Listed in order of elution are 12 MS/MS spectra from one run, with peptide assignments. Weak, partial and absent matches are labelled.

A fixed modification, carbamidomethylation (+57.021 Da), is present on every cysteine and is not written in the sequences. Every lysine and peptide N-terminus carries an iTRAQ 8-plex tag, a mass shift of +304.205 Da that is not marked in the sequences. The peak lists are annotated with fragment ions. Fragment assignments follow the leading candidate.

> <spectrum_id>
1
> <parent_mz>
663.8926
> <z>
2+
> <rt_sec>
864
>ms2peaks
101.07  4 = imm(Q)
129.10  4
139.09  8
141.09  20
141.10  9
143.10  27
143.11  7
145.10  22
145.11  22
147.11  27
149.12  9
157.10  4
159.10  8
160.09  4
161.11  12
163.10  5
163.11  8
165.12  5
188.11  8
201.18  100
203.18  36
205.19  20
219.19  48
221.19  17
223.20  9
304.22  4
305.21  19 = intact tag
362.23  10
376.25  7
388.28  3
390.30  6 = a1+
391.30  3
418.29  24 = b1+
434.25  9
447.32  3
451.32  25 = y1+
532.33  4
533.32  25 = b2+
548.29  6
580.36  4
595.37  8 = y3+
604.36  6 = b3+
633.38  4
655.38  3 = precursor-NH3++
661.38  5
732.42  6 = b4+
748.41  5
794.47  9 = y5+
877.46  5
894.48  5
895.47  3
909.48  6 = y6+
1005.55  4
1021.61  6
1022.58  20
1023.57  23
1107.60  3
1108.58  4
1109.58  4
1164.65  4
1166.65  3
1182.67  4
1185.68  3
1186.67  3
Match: LN(deam)AQGSK [confident, 98%]
Explained intensity: 19%; Neutral mass: 1325.771 Da; Residues whose order the peaks leave open: G5-S6

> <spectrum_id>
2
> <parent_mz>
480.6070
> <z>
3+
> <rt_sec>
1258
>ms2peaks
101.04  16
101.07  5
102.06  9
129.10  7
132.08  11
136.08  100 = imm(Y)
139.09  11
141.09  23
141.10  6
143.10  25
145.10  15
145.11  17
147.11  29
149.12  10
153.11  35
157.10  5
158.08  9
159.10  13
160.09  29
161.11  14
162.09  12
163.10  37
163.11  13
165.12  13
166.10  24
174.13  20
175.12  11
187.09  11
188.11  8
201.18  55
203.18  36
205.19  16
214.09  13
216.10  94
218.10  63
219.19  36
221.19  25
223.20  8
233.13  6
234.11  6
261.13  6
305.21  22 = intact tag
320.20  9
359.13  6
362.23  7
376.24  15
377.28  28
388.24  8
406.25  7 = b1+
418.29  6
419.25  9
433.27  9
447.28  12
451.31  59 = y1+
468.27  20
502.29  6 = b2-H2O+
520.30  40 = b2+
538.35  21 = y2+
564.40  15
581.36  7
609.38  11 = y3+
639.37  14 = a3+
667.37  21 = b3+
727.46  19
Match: TNFYASK as its M+1 isotope [confident, 99%]
Explained intensity: 24%; Neutral mass: 1438.799 Da (M+1 peak); Residues whose order the peaks leave open: none

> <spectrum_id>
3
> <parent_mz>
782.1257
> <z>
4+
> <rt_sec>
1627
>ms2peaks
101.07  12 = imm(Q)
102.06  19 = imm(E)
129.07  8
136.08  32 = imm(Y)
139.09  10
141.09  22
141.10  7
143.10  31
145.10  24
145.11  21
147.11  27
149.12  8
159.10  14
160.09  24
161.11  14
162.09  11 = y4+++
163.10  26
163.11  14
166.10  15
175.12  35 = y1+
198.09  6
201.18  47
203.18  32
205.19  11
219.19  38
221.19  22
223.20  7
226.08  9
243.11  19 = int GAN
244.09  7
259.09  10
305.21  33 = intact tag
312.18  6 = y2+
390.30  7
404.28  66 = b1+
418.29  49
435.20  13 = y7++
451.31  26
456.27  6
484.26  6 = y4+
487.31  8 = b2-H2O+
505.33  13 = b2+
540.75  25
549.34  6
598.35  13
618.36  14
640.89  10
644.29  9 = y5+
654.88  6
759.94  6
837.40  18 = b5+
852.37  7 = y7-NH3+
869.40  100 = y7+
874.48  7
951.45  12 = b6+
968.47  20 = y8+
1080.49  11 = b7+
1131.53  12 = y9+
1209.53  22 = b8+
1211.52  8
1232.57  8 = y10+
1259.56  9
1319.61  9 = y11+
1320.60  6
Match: VTCGDNEEILGANQSTYVPQCTAHR as its M+1 isotope [probable, 95%]
Explained intensity: 43%; Neutral mass: 3124.474 Da (M+1 peak); Residues whose order the peaks leave open: C3-D5, I9-Q14, P19-Q20, T22-A23

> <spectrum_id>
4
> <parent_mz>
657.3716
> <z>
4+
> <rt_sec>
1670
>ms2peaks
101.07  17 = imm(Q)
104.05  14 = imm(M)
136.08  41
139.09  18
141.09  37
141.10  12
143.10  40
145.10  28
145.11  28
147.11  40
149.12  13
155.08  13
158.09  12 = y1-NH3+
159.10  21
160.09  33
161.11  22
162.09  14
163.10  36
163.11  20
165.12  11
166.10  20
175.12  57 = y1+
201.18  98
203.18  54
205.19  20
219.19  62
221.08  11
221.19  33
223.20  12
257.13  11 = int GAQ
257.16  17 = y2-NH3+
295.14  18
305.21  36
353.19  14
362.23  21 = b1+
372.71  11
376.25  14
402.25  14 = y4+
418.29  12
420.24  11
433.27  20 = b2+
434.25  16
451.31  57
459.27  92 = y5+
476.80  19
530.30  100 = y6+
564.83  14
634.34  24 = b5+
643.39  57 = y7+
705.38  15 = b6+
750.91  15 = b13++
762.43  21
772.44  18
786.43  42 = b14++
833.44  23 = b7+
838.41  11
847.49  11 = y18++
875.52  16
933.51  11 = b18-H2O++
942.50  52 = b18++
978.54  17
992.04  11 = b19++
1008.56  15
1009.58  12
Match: GASGGAQVIMRPAAPGTGVIAGGAVR as its M+1 isotope [confident, 99%]
Explained intensity: 37%; Neutral mass: 2625.457 Da (M+1 peak); Residues whose order the peaks leave open: S3-G5, I9-A13, P15-G18, G23-V25

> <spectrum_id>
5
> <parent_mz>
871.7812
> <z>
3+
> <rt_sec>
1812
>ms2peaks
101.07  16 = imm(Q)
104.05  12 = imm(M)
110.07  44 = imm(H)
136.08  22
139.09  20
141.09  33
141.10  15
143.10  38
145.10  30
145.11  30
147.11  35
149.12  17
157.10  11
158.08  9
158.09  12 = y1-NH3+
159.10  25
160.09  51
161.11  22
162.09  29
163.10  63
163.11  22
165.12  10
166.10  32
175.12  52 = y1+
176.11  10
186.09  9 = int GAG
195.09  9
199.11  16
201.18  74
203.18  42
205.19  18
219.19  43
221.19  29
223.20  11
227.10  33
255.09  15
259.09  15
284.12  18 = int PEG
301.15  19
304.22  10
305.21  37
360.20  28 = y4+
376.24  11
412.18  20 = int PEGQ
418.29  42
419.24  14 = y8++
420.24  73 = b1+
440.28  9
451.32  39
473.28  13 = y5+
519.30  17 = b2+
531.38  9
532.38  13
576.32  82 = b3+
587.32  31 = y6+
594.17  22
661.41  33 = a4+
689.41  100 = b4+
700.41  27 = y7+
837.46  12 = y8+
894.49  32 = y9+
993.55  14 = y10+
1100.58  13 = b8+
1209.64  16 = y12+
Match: DVGLPEGQMGNSEVGHLNIGAGR as its M+2 isotope [probable, 95%]; alternatively DVGLPEGQMGN(deam)SEVGHLNIGAGR as its M+1 isotope [unlikely, 5%]
A deamidated peptide is hard to tell from a heavier isotope of the unmodified one.
Explained intensity: 40%; Neutral mass: 2612.322 Da (M+2 peak); Residues whose order the peaks leave open: P5-Q8, M9-N11, S12-E13, G20-G22

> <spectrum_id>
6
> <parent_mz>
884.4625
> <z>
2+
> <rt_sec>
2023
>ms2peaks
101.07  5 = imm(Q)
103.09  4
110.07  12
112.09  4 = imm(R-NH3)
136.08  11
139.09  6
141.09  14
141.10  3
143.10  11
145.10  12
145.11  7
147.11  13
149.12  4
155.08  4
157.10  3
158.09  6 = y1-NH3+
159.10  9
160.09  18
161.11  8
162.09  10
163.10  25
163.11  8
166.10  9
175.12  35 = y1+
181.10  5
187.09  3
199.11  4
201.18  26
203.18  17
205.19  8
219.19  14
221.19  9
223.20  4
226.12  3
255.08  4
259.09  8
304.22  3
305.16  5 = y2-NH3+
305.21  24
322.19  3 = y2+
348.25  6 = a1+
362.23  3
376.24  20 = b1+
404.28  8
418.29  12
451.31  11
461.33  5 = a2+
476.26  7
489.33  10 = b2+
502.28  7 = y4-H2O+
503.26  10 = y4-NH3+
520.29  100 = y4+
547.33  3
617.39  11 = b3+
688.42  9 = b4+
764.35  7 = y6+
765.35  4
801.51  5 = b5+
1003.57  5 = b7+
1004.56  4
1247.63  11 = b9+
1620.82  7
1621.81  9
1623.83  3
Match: ALQALSDEDPTFR as its M+1 isotope [confident, 99%]
Explained intensity: 40%; Neutral mass: 1766.910 Da (M+1 peak); Residues whose order the peaks leave open: S6-D7, E8-D9, P10-T11

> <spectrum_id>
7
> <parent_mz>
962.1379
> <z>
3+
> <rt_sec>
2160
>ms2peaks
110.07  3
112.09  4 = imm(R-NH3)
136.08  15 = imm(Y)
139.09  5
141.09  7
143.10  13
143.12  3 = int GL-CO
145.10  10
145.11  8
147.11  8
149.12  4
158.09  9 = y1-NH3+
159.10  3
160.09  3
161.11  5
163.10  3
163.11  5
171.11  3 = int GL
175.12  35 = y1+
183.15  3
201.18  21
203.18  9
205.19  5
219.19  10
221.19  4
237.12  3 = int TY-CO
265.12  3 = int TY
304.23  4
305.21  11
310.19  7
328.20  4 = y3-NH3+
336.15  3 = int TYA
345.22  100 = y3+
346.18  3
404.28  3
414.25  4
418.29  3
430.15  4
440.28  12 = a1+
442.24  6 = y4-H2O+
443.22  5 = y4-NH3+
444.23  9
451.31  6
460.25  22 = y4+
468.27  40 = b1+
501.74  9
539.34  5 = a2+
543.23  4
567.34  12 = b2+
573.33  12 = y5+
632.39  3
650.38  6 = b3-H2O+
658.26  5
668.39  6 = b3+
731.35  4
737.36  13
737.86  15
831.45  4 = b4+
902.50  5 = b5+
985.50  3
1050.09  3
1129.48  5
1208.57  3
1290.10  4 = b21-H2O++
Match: YVTYATFSGDGSVLDDRCLN(deam)GLR [likely, 80%]; alternatively none of these [unlikely, 20%]
Neutral mass: 2883.392 Da

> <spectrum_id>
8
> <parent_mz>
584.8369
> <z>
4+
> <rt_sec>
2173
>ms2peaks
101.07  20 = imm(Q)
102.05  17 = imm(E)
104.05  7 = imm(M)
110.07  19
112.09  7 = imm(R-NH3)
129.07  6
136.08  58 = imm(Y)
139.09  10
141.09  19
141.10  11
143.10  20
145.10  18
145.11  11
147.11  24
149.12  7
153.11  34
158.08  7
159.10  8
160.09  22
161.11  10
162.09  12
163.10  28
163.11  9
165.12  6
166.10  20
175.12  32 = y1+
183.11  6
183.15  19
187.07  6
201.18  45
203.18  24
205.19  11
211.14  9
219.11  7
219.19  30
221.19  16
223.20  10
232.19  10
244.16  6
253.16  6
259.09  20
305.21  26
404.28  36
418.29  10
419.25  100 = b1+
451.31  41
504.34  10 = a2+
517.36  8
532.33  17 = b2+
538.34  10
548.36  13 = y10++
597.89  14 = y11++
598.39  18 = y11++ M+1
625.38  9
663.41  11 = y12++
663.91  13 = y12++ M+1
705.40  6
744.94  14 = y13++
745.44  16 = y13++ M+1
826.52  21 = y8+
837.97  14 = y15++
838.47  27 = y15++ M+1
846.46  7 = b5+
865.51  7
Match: NIQGEYMVLRPASIVAIR as its M+2 isotope [confident, 99%]
Explained intensity: 39%; Neutral mass: 2335.318 Da (M+2 peak); Residues whose order the peaks leave open: G4-E5, L9-R10, P11-I17

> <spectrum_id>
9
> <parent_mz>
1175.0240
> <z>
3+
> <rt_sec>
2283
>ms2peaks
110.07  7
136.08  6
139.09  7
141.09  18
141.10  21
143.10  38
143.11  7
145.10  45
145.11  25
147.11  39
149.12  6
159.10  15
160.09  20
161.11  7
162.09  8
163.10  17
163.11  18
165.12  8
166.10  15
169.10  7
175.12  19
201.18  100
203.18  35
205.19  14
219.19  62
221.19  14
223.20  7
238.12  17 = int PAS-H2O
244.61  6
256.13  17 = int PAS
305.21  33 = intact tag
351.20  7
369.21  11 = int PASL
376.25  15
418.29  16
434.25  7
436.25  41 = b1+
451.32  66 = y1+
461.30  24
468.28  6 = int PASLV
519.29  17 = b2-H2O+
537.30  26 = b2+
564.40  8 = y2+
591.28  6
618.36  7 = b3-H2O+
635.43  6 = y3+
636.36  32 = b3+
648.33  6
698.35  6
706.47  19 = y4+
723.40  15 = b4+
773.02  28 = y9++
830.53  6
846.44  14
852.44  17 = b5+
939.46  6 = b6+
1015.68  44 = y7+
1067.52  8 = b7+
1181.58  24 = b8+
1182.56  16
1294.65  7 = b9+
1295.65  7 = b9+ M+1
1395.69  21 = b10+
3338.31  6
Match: MTVSESQNLTPASLVNPKPLVAAIK as its M+2 isotope [likely, 75%]; alternatively MTVSESQNLTPASLVN(deam)PKPLVAAIK as its M+1 isotope [unlikely, 25%]
A deamidated peptide is hard to tell from a heavier isotope of the unmodified one.
Neutral mass: 3522.050 Da (M+2 peak)

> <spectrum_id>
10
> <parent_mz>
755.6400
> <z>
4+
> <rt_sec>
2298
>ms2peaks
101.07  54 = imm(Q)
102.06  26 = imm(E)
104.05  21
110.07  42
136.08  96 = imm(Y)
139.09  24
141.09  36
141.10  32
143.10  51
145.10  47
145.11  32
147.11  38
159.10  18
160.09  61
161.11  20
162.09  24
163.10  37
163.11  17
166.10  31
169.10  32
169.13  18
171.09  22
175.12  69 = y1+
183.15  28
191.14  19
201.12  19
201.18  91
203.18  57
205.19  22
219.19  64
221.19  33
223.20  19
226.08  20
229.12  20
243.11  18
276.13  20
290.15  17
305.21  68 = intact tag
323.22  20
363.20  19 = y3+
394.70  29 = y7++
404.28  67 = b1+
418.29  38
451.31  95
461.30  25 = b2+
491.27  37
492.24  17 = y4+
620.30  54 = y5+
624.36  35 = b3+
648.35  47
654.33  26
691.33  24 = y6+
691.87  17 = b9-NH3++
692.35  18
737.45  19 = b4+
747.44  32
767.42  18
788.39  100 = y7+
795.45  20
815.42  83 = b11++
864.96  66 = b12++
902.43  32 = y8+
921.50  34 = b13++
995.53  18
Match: VGYLVEYDRTEVIFQNPAQESTR as its M+1 isotope [probable, 90%]; alternatively VGYLVEYDRTEVIFQ(deam)NPAQESTR [unlikely, 5%]
A deamidated peptide is hard to tell from a heavier isotope of the unmodified one.
Explained intensity: 40%; Neutral mass: 3018.531 Da (M+1 peak); Residues whose order the peaks leave open: V5-E11, F14-Q15, S21-T22

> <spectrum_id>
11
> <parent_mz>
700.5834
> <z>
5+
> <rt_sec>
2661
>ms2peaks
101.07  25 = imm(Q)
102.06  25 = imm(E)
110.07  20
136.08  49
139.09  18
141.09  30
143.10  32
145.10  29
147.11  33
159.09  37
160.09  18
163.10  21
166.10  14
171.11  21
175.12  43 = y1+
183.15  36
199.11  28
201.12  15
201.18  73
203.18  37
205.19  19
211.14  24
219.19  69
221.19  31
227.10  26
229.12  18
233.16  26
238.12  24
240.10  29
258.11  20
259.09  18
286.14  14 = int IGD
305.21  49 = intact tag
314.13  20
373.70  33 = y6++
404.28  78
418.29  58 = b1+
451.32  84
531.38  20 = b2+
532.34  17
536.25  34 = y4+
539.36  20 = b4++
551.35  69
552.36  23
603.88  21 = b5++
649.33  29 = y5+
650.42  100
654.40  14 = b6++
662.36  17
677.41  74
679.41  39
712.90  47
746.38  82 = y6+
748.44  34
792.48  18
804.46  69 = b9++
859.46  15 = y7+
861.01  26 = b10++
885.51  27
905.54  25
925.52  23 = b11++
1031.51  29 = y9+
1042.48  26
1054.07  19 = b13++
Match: LINKETGENIEQEVFIGDLPLMTER as its M+2 isotope [confident, 98%]
Explained intensity: 30%; Neutral mass: 3497.881 Da (M+2 peak); Residues whose order the peaks leave open: N3-K4, G7-N9, Q12-E13, V14-I16, G17-D18, M22-E24

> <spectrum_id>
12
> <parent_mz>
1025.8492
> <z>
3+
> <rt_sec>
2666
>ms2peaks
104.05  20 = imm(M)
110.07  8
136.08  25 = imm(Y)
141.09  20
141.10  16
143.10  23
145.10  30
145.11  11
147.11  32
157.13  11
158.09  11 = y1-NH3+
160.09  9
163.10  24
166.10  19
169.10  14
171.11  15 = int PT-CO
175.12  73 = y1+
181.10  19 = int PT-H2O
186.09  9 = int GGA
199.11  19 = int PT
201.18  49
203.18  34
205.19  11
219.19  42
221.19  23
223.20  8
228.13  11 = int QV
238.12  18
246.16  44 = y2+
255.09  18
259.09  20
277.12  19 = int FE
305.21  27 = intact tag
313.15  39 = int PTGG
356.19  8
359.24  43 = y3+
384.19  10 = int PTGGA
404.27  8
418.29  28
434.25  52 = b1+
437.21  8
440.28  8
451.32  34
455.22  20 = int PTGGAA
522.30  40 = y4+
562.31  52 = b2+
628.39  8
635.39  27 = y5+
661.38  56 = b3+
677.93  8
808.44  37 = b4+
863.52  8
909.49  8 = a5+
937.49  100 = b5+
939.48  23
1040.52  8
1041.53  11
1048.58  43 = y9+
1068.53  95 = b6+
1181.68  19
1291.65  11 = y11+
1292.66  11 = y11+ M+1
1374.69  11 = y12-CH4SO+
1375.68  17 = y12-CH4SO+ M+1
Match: EQVFEMPTGGAAIM(ox)NEGENLLYLAR as its M+2 isotope [probable, 95%]
Explained intensity: 61%; Neutral mass: 3074.526 Da (M+2 peak); Residues whose order the peaks leave open: P7-M14, N15-E16, G17-L20

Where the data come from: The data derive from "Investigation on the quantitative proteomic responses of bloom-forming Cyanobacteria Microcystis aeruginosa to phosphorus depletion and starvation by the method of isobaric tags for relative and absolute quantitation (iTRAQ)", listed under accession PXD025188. Sample: Microcystis aeruginosa. Sample details: strain: FACHB-905; material: cells; medium: BG-11 with varied phosphorus; time: 7 days; mixed conditions: phosphorus 5.4 mg/L (2 replicates), 0.054 mg/L (3 replicates), 0 mg/L (3 replicates); fraction: SCX fraction 9. Cleaved with trypsin. The mass spectrometer used was Q Exactive HF, with HCD as the fragmentation method.